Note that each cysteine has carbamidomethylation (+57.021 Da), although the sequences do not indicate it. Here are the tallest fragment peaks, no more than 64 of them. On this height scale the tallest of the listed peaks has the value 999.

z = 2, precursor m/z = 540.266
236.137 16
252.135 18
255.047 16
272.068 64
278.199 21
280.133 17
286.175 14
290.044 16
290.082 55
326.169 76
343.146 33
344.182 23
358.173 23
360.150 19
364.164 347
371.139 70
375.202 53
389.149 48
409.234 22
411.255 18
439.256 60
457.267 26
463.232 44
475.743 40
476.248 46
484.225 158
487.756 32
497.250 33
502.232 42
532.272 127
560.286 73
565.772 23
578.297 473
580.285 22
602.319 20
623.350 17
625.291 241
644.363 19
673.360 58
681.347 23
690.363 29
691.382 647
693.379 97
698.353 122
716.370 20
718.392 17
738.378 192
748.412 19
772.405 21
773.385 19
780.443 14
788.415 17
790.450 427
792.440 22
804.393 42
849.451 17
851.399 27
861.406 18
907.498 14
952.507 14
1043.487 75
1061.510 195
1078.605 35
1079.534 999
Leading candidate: ECVLK[+86.0368]GCK (confidence 90%)
Mods: hydroxyisobutyrylation on K5; Theoretical neutral mass: 1078.5151 Da; Cleavages seen: 6 of 7; Protein: Isoamyl acetate-hydrolyzing esterase 1 homolog (Iah1, Q9DB29); Order not shown by the fragments: C7-K8
Peak assignments:
* 691.382 = y5
* 578.297 = y4
* 790.450 = y6
* 364.164 = y3
* 484.225 = b4-H2O
* 698.353 = b5-H2O
* 560.286 = y4-H2O
* 371.139 = b3-H2O
* 272.068 = b2-H2O
* 290.082 = b2
* 389.149 = b3
* 476.248 = y7(2+)+i
* 502.232 = b4
* 475.743 = y7(2+)
* 716.370 = b5
* 773.385 = b6

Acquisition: Taxon: Mus musculus. Enzyme used for proteolysis: trypsin. The instrument was timsTOF Pro. Where isotope peaks gave a fragment's charge, it was converted to its singly charged m/z.